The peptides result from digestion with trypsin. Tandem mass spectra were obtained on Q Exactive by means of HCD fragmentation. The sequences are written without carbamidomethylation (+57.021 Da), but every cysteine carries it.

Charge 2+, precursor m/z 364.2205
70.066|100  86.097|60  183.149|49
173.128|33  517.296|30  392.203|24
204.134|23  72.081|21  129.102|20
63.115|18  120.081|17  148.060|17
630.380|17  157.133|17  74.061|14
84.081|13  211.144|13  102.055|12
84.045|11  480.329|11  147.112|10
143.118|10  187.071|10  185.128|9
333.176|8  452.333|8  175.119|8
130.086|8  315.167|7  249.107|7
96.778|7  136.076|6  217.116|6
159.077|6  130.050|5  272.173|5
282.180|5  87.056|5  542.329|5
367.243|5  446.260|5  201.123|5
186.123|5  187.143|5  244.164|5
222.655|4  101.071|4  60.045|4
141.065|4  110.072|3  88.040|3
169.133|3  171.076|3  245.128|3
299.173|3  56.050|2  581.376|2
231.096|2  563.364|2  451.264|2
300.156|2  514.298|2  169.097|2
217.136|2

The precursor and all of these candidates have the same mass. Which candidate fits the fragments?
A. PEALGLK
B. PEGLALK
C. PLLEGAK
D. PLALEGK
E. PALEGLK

D, i.e. PLALEGK. b and y ions matched in the spectrum: 2 for A, 2 for B, 4 for C, 8 for D and 5 for E.

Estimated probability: 99%
Fragment matches: {"147.112": "y1", "204.134": "y2", "333.176": "y3", "446.260": "y4", "517.296": "y5", "630.380": "y6", "211.144": "b2", "282.180": "b3", "129.102": "y1-H2O", "130.086": "y1-NH3", "186.123": "y2-H2O", "315.167": "y3-H2O", "183.149": "a2", "157.133": "int. LA-CO", "159.077": "int. EG-CO", "185.128": "int. LA", "187.071": "int. EG", "300.156": "int. LEG", "70.066": "Imm-P", "84.045": "Imm-E-H2O", "84.081": "Imm-K-NH3", "86.097": "Imm-L/I", "102.055": "Imm-E"}